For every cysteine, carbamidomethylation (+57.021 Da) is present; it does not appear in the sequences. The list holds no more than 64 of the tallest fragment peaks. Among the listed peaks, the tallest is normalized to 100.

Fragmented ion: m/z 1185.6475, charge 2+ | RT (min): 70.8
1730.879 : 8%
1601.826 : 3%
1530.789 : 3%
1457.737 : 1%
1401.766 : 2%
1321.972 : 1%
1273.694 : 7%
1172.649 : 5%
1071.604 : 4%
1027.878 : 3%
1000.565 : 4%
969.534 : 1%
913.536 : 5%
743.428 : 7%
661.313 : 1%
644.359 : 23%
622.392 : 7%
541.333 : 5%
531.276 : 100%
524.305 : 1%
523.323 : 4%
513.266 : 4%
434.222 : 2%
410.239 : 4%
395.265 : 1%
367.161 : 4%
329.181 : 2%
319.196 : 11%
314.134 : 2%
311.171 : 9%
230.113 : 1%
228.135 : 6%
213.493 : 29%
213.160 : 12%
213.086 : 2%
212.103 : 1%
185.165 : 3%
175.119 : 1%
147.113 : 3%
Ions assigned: 147.113 is y(1), 319.196 is y(3), 434.222 is y(4), 531.276 is y(5), 644.359 is y(6), 743.428 is y(7), 913.536 is y(9), 1000.565 is y(10), 1071.604 is y(11), 1172.649 is y(12), 1273.694 is y(13), 1401.766 is y(14), 1530.789 is y(15), 1601.826 is y(16), 1730.879 is y(17), 213.160 is b(2), 541.333 is b(5), 969.534 is b(9), 1457.737 is b(14), 513.266 is y(5)-18, 523.323 is b(5)-18, 524.305 is b(5)-17, 622.392 is b(6)-18, 185.165 is a(2), 212.103 is internal QT-18, 213.086 is internal PD, 228.135 is internal VQ, 230.113 is internal QT, 311.171 is internal VQT-18, 314.134 is internal PDT, 329.181 is internal VQT
Proposed peptide: IVVQTVEAEQTTASGLVIPDTAK, confident
Chemical formula: C103H176N26O37
Error: +4.8 ppm
Intensity explained: 85%
Cleavages seen: 17 of 22
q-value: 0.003

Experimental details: Proteins were subjected to digestion with trypsin. Analysis was carried out on Q Exactive.